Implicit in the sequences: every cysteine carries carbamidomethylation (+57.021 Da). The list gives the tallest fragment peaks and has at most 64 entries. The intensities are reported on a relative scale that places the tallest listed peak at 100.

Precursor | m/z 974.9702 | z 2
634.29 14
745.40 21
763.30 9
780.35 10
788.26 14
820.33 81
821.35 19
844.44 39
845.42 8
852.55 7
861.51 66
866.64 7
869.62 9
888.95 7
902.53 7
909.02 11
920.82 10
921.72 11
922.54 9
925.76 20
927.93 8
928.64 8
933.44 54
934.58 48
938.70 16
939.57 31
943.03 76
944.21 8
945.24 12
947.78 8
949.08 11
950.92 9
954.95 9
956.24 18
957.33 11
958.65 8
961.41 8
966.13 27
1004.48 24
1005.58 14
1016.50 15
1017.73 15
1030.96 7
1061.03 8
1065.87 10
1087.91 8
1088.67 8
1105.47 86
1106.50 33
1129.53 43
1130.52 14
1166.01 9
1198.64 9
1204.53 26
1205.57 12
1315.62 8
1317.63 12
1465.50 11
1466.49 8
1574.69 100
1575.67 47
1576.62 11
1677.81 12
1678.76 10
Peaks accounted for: 634.29 y5 | 745.40 b6 | 763.30 y6 | 820.33 y7 | 821.35 y7 13C | 844.44 b7 | 845.42 b7 13C | 852.55 y15-18(2+) | 861.51 y15(2+) | 933.44 y8 | 966.13 parent-18(2+) | 1004.48 y9 | 1005.58 y9 13C | 1016.50 b9 | 1105.47 y10 | 1106.50 y10 13C | 1129.53 b10 | 1130.52 b10 13C | 1204.53 y11 | 1205.57 y11 13C | 1315.62 b12 | 1317.63 y12 | 1574.69 y14 | 1575.67 y14 13C | 1677.81 b15 | 1678.76 b15 13C
Putative peptide: VQM[+15.9949]PCLVTALGEM[+15.9949]NTPR (confident, 99%)
Modified residues: oxidation on M3 and oxidation on M13 | Molecular formula: C80H137N23O27S3 | Monoisotopic mass: 1947.9216 Da | Share of listed intensity explained: 61% | Neutral mass: 1947.926 Da

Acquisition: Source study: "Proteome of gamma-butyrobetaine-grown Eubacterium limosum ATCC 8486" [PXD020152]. The sample derives from Eubacterium limosum. The sample: strain: ATCC 8486; genome: CP019962.1; material: cells; treatment: gamma-butyrobetaine as growth substrate; dose: 50 mM; medium: defined anaerobic low salt medium. Enzyme: trypsin. What were the spectra measured on? Orbitrap Fusion. Fragment m/z values are accurate only to about 0.5.